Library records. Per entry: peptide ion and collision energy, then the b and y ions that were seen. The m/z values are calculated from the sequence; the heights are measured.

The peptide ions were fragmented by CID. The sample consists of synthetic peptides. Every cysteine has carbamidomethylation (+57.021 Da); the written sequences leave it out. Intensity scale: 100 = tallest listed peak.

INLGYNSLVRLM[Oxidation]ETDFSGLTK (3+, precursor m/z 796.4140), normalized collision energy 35
228.134 3 b_2
341.218 5 b_3
398.240 2 b_4
418.266 1 y_4
499.245 2 y_9^2+
505.298 2 y_5
561.303 3 b_5
565.819 4 b_10^2+
622.362 3 b_11^2+
629.305 2 y_11^2+
652.366 4 y_6
675.346 3 b_6
695.879 5 b_12^2+
707.356 37 y_12^2+
756.890 15 y_13^2+
760.401 4 b_13^2+
762.378 3 b_7
767.393 3 y_7
813.432 10 y_14^2+
856.948 18 y_15^2+
868.441 7 y_8
875.462 2 b_8
913.969 46 y_16^2+
941.972 3 b_16^2+
974.531 5 b_9
995.501 26 y_17^2+
997.484 6 y_9
1024.012 100 y_18^2+
1080.554 90 y_19^2+
1121.065 3 b_20^2+
1130.632 2 b_10
1137.575 11 y_20^2+
1144.519 7 y_10
1257.603 2 y_11

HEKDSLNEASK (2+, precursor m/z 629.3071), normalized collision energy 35
234.145 11 y_2
267.109 39 b_2
305.182 11 y_3
355.677 4 b_6^2+
395.204 7 b_3
432.209 4 y_8^2+
434.225 4 y_4
496.256 4 y_9^2+
510.231 11 b_4
512.738 11 b_9^2+
548.267 11 y_5
556.254 21 b_10^2+
560.778 21 y_10^2+
597.263 50 b_5
661.352 7 y_6
710.347 7 b_6
748.384 36 y_7
824.390 7 b_7
863.411 46 y_8
953.432 21 b_8
991.505 100 y_9
1024.469 21 b_9
1111.501 14 b_10
1120.548 25 y_10

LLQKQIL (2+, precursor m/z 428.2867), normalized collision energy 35
132.102 13 y_1
227.175 44 b_2
245.186 7 y_2
306.197 6 b_5^2+
315.203 9 y_5^2+
355.234 11 b_3
362.739 42 b_6^2+
371.745 10 y_6^2+
373.245 2 y_3
483.329 4 b_4
501.340 18 y_4
611.388 23 b_5
629.398 100 y_5
724.472 68 b_6
742.482 5 y_6

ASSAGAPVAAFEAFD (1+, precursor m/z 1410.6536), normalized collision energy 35
445.204 2 b_6
481.193 2 y_4
628.261 4 y_5
641.325 8 b_8
699.298 4 y_6
712.362 8 b_9
770.336 11 y_7
783.400 13 b_10
930.468 18 b_11
966.457 100 y_9
1037.494 9 y_10
1059.510 28 b_12
1094.515 35 y_11
1130.548 41 b_13
1165.552 10 y_12
1252.584 25 y_13
1277.616 69 b_14
1339.616 2 y_14